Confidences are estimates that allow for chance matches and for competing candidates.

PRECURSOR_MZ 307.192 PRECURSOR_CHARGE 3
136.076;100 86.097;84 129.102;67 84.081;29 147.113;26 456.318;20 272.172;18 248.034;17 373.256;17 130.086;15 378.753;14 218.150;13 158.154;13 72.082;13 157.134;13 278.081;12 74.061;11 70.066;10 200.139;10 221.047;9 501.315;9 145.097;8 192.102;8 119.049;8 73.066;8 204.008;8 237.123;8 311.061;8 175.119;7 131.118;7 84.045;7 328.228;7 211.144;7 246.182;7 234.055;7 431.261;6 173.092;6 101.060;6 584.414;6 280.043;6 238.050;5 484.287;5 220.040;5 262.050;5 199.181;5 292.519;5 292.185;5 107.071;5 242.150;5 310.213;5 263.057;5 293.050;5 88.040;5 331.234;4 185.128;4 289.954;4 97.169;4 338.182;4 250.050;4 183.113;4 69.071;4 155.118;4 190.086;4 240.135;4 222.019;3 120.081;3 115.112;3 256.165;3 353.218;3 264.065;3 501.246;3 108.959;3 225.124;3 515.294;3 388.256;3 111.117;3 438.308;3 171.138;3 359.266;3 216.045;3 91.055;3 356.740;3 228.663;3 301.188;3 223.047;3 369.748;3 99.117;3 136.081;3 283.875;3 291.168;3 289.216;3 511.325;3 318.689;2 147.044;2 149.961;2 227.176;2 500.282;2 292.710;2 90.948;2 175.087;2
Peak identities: 147.113 -> y_1+, 74.061 -> y_1++, 246.182 -> y_2+, 359.266 -> y_3+, 456.318 -> y_4+, 228.663 -> y_4++, 584.414 -> y_5+, 292.710 -> y_5++, 328.228 -> y_6++, 378.753 -> y_7++, 129.102 -> y_1-H2O+, 130.086 -> y_1-NH3+, 438.308 -> y_4-H2O+, 369.748 -> y_7-H2O++, 237.123 -> a_2+, 301.188 -> precursor-H2O+++, 310.213 -> PLV internal, 70.066 -> immonium P, 72.082 -> immonium V, 84.081 -> immonium K-NH3, 86.097 -> immonium L/I, 136.076 -> immonium Y
Rank 1: YTAKPLVK
Estimated confidence: 0.99
Modified residues: none | Intensity explained: 51% | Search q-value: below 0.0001 | Protein match: Kinesin-like protein Klp10A (Klp10A, Q960Z0) | Position in protein: 347-354 | Organism: Drosophila melanogaster | Neutral mass: 918.554 Da | Order taken from the database: none

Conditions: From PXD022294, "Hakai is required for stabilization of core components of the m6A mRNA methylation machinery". The sample under study is from Drosophila melanogaster. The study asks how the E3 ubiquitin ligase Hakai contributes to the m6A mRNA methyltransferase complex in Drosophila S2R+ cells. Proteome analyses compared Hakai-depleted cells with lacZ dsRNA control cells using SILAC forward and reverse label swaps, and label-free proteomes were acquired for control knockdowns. Recorded for this sample: strain: S2R+; material: cells; genotype: control knockdown (lacZ dsRNA). Cleavage enzyme: trypsin. These are HCD spectra acquired on Q Exactive Plus.